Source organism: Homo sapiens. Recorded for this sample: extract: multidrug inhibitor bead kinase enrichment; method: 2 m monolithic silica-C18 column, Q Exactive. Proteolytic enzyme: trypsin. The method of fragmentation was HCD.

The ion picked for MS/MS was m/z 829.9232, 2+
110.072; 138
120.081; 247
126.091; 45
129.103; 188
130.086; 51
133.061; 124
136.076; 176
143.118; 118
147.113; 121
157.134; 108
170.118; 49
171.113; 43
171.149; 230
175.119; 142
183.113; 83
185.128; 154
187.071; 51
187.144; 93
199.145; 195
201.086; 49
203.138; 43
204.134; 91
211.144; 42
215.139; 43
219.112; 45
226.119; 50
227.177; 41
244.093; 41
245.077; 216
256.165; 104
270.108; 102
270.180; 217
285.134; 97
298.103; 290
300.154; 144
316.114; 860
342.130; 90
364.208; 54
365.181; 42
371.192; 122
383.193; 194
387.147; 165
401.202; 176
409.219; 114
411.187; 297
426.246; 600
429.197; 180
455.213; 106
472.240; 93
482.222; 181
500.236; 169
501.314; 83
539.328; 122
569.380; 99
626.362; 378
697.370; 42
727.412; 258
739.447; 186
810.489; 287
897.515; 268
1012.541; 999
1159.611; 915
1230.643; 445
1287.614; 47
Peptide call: EDALAFN(+0.98)SAISLPGPR
Posterior probability: 0.99
Formula: C73H115N19O25
Monoisotopic mass: 1657.8312 Da
Precursor error: +0.4 ppm
Cleavages seen: 12 of 15
Protein: Cyclin-A2 (CCNA2, P20248)
Organism: Homo sapiens
Neutral mass: 1657.832 Da
Assigned peaks:
110.072; 138 (none)
120.081; 247 (imm. F)
126.091; 45 (none)
129.103; 188 (none)
130.086; 51 (none)
133.061; 124 (none)
136.076; 176 (none)
143.118; 118 (none)
147.113; 121 (none)
157.134; 108 (internal-AL-CO)
170.118; 49 (none)
171.113; 43 (none)
171.149; 230 (none)
175.119; 142 (y1+)
183.113; 83 (none)
185.128; 154 (internal-AL)
187.071; 51 (internal-DA)
187.144; 93 (none)
199.145; 195 (none)
201.086; 49 (none)
203.138; 43 (none)
204.134; 91 (none)
211.144; 42 (internal-LP)
215.139; 43 (none)
219.112; 45 (internal-AF)
226.119; 50 (none)
227.177; 41 (none)
244.093; 41 (none)
245.077; 216 (b2+)
256.165; 104 (internal-ALA)
270.108; 102 (none)
270.180; 217 (none)
285.134; 97 (none)
298.103; 290 (b3-H2O+)
300.154; 144 (internal-DAL)
316.114; 860 (b3+)
342.130; 90 (none)
364.208; 54 (none)
365.181; 42 (none)
371.192; 122 (internal-DALA)
383.193; 194 (none)
387.147; 165 (none)
401.202; 176 (a4+)
409.219; 114 (y4-NH3+)
411.187; 297 (b4-H2O+)
426.246; 600 (y4+)
429.197; 180 (b4+)
455.213; 106 (none)
472.240; 93 (a5+)
482.222; 181 (b5-H2O+)
500.236; 169 (b5+)
501.314; 83 (none)
539.328; 122 (y5+)
569.380; 99 (none)
626.362; 378 (y6+)
697.370; 42 (none)
727.412; 258 (none)
739.447; 186 (y7+)
810.489; 287 (y8+)
897.515; 268 (y9+)
1012.541; 999 (y10+)
1159.611; 915 (y11+)
1230.643; 445 (y12+)
1287.614; 47 (none)